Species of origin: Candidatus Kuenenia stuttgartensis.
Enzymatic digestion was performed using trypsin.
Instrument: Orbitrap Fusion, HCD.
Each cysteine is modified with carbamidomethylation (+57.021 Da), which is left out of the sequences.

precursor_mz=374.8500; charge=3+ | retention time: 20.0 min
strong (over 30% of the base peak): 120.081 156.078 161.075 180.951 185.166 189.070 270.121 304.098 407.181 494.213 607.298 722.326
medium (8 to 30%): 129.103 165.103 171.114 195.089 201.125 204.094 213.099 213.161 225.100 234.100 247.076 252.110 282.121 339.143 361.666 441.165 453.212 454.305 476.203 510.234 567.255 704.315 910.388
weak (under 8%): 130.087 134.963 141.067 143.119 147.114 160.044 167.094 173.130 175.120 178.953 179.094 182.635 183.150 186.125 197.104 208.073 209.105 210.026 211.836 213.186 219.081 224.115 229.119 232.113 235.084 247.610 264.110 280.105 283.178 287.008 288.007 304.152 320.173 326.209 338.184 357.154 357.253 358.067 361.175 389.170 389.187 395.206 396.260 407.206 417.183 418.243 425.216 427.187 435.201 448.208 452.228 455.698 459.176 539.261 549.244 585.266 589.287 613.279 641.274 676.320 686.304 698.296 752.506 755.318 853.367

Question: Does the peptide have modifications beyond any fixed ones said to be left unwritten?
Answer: No, none.

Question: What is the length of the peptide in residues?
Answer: Number of residues: 11.

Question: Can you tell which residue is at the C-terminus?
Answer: Histidine, i.e. H.

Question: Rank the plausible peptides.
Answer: VLGMDLSHGGH
Match confidence: confident
Close rivals: none found

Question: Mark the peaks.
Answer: 156.078 [y1], 213.099 [y2], 270.121 [y3], 407.181 [y4], 204.094 [y4^2], 494.213 [y5], 247.610 [y5^2], 607.298 [y6], 304.152 [y6^2], 722.326 [y7], 361.666 [y7^2], 853.367 [y8], 427.187 [y8^2], 910.388 [y9], 455.698 [y9^2], 213.161 [b2], 195.089 [y2-18], 252.110 [y3-18], 389.170 [y4-18], 476.203 [y5-18], 589.287 [y6-18], 704.315 [y7-18], 185.166 [a2], 143.119 [LG-28 internal], 161.075 [GM-28 internal], 171.114 [LG internal], 173.130 [LS-28 internal], 189.070 [GM internal], 197.104 [SH-28 internal], 201.125 [LS internal], 219.081 [MD-28 internal], 225.100 [SH internal], 229.119 [DL internal], 247.076 [MD internal], 264.110 [SHG-18 internal], 282.121 [SHG internal], 304.098 [GMD internal], 320.173 [LSH-18 internal], 338.184 [LSH internal], 339.143 [SHGG internal], 395.206 [LSHG internal], 417.183 [LGMD internal], 453.212 [DLSH internal]

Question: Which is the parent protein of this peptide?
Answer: Serine hydroxymethyltransferase (glyA, A0A2C9CE24, Kuenenia stuttgartiensis), residues 112 to 122.